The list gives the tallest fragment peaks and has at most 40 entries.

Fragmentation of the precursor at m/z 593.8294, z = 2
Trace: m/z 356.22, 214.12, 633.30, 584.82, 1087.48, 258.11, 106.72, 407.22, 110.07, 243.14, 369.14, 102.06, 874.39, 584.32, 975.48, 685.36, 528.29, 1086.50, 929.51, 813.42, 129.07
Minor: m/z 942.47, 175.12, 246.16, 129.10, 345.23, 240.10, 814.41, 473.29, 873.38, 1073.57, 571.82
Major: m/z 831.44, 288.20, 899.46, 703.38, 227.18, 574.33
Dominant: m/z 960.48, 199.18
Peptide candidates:
#1 LIEQETQVAR, 99%
Mods: none; Elemental formula: C50H87N15O18; Theoretical neutral mass: 1185.6354 Da; Matched intensity: 74%
Peak labels: 102.06 = immonium E | 175.12 = y1 | 199.18 = a2 | 227.18 = b2 | 240.10 = int. EQ-H2O | 243.14 = int. IE | 246.16 = y2 | 258.11 = int. EQ | 345.23 = y3 | 356.22 = b3 | 407.22 = y7-H2O++ | 473.29 = y4 | 574.33 = y5 | 584.82 = prec-H2O++ | 685.36 = y6-H2O | 703.38 = y6 | 813.42 = y7-H2O | 814.41 = y7-NH3 | 831.44 = y7 | 942.47 = y8-H2O | 960.48 = y8 | 1073.57 = y9

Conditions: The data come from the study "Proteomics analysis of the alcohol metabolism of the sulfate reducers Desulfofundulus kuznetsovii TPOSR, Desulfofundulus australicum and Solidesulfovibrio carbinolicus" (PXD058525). The protease here was trypsin. MS/MS on Orbitrap Exploris 480, fragmentation by HCD.